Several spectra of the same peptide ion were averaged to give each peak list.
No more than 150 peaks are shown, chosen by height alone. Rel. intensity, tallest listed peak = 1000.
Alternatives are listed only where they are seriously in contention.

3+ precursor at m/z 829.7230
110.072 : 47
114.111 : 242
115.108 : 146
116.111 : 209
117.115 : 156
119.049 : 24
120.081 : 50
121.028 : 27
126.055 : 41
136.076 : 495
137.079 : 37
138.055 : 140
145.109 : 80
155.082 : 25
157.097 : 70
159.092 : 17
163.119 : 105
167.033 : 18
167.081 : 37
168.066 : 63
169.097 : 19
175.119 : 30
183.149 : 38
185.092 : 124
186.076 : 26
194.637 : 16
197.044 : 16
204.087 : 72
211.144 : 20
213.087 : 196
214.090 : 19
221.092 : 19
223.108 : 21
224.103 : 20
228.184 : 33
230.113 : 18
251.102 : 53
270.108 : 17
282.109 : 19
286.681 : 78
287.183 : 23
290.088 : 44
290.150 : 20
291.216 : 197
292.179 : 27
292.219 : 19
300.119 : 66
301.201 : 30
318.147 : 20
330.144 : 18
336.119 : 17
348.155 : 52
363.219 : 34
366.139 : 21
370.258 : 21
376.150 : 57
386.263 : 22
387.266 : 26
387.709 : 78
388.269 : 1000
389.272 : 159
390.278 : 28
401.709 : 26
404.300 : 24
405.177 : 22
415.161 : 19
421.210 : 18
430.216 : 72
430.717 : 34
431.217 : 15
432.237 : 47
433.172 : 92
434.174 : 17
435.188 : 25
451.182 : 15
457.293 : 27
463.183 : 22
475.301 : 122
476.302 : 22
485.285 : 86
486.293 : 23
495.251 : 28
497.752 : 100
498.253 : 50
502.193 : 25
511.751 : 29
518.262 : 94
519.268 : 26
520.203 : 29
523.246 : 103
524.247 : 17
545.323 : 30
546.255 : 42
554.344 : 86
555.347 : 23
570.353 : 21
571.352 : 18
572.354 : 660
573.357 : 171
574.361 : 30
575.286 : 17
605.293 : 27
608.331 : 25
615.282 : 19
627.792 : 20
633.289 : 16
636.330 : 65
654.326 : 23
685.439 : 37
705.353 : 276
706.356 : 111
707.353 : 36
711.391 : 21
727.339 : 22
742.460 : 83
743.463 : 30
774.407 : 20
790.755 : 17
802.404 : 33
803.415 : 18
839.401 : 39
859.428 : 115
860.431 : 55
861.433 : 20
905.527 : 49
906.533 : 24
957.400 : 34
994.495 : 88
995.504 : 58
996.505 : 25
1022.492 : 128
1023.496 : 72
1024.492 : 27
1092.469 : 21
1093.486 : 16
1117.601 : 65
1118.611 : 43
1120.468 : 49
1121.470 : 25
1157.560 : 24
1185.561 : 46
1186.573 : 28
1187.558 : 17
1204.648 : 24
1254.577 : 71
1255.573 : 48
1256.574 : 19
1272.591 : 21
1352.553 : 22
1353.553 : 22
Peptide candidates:
1. [+144.1021]-FAC[+57.0215]LS[+79.9663]PGYYSPDYGIPSPK[+144.1021] 99%
Modifications: an iTRAQ 4-plex tag on the N-terminus, carbamidomethylation on C3, phosphorylation on S5 and an iTRAQ 4-plex tag on K19 | Elemental formula: C107[13C]6H164N23[15N]2O34PS | Theoretical neutral mass: 2486.1473 Da | Intensity explained: 74% | Protein's organism: Mus musculus
Assigned peaks: y1 at 291.216; y2 at 388.269; y2++ at 194.637; y3 at 475.301; y4 at 572.354; y4++ at 286.681; y5 at 685.439; y6 at 742.460; y7 at 905.527; y9 at 1117.601; y10 at 1204.648; b1 at 292.179; b2 at 363.219; b3 at 523.246; b4 at 636.330; b7 at 957.400; b8 at 1120.468; y2-H2O at 370.258; y3-H2O at 457.293; y4-H2O at 554.344; b5-H3PO4 at 705.353; b6-H3PO4 at 802.404; b7-H3PO4 at 859.428; b8-H3PO4 at 1022.492; b9-H3PO4 at 1185.561; b10-H3PO4 at 1272.591; b10-H2O at 1352.553; a3 at 495.251; a4 at 608.331; a8 at 1092.469; internal-PG at 155.082; internal-SP-CO at 157.097; internal-SP-H2O at 167.081; internal-IP-CO at 183.149; internal-SP at 185.092; internal-IP at 211.144; internal-PD at 213.087; internal-GY at 221.092; internal-YS-CO at 223.108; internal-YS at 251.102; internal-SPD-H2O at 282.109; internal-SPD at 300.119; internal-PGY at 318.147; internal-YSP-H2O at 330.144; internal-DYG at 336.119; internal-YSP at 348.155; internal-PDY at 376.150; internal-PDYG at 433.172; internal-YSPD at 463.183; internal-PDYGI at 546.255; immonium F at 120.081; immonium Y at 136.076; intact tag at 145.109; reporter ion at 114.111; reporter ion at 115.108; reporter ion at 116.111; reporter ion at 117.115; immonium Y 13C at 137.079; internal-PD 13C at 214.090; y4++ 13C at 287.183; y1 13C at 292.219; y2 13C at 389.272; y2 13C2 at 390.278; internal-PDYG 13C at 434.174; y3 13C at 476.302; b3 13C at 524.247; y4-H2O 13C at 555.347; y4 13C at 573.357; y4 13C2 at 574.361; b5-H3PO4 13C at 706.356; b5-H3PO4 13C2 at 707.353; y6 13C at 743.463; b6-H3PO4 13C at 803.415; b7-H3PO4 13C at 860.431; b7-H3PO4 13C2 at 861.433; y7 13C at 906.533; b8-H3PO4 13C at 1023.496; b8-H3PO4 13C2 at 1024.492; a8 13C at 1093.486; y9 13C at 1118.611; b8 13C at 1121.470; b9-H3PO4 13C at 1186.573; b9-H3PO4 13C2 at 1187.558; b10-H2O 13C at 1353.553

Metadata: Organism of origin: Mus musculus. Fragmented using HCD.